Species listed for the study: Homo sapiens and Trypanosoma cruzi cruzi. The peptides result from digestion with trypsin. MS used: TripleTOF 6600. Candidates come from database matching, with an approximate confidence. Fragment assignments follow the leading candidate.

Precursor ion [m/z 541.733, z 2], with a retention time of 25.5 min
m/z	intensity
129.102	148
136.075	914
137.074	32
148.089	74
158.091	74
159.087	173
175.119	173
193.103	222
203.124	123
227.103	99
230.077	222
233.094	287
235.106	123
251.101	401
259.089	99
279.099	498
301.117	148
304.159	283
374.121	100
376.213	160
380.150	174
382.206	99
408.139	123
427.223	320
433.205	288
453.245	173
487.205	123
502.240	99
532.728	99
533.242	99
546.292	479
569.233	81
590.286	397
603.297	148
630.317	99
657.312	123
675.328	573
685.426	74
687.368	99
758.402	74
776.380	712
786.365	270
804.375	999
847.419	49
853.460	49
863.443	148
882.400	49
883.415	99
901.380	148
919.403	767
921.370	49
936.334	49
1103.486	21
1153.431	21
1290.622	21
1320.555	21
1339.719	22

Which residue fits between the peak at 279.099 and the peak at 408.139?
Gap of 129.040 observed, consistent with residue mass 129.043 for glutamate (E).

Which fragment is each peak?
136.075: imm(Y)
158.091: y(1)-NH3
175.119: y(1)
251.101: a(2)
279.099: b(2)
304.159: y(2)
374.121: DEE internal
380.150: a(3)
408.139: b(3)
433.205: y(3)
487.205: DEEL internal
532.728: precursor-H2O²⁺
546.292: y(4)
657.312: y(5)-H2O
675.328: y(5)
786.365: y(6)-H2O
804.375: y(6)
901.380: y(7)-H2O
919.403: y(7)

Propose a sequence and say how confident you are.
1. YDEELEER: 99%

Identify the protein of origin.
Transgelin (TAGLN, Q01995, Homo sapiens), residues 22 to 29.

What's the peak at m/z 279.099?
The peak at m/z 279.099 belongs to b(2), i.e. the first 2 residues (YD), charge 1+.

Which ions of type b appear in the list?
b2 and b3.

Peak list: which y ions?
y1, y2, y3, y4, y5, y6 and y7.